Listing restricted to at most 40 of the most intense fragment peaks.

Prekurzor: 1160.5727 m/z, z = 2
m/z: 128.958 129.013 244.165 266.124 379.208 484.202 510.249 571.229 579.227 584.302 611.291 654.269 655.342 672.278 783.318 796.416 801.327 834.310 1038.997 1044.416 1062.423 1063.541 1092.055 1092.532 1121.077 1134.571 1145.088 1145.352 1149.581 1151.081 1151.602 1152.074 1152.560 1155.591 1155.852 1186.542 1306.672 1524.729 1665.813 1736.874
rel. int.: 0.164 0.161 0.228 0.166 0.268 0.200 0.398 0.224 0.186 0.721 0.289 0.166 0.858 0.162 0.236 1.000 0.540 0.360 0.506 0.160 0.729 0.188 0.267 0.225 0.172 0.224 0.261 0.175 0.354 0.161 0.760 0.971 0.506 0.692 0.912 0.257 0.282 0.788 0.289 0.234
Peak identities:
y2: 244.165
y5: 584.302
y6: 655.342
y11: 1186.542
y14: 1524.729
y20++: 1063.541
y21++: 1092.055
b3: 266.124
b4: 379.208
b5: 510.249
b6: 611.291
b8: 796.416
b16: 1665.813
b20++: 1038.997
precursor-NH3++: 1152.074
Hits:
* HGALMTGKPQISNTNDAPNEPK - 0.99
Modified residues: none | Molecular formula: C97H158N30O34S | Calculated monoisotopic mass: 2319.1277 Da | Precursor error: +1.3 ppm | Matched intensity: 47% | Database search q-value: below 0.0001 | From protein: Alpha-1,3-galactosidase A (glaA, B2UL12) | Position in protein: 112-133 | Taxon: Akkermansia muciniphila | Neutral mass: 2319.131 Da

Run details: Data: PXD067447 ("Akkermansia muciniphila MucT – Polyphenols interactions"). Species sampled: Akkermansia muciniphila ATCC BAA-835. Experimental condition: strain: MucT (ATCC BAA-835); material: cells; medium: basal medium; treatment: vehicle control; time: 21 h. For digestion, trypsin was used. The measurements used Orbitrap Exploris 480 as the mass spectrometer and HCD for fragmentation.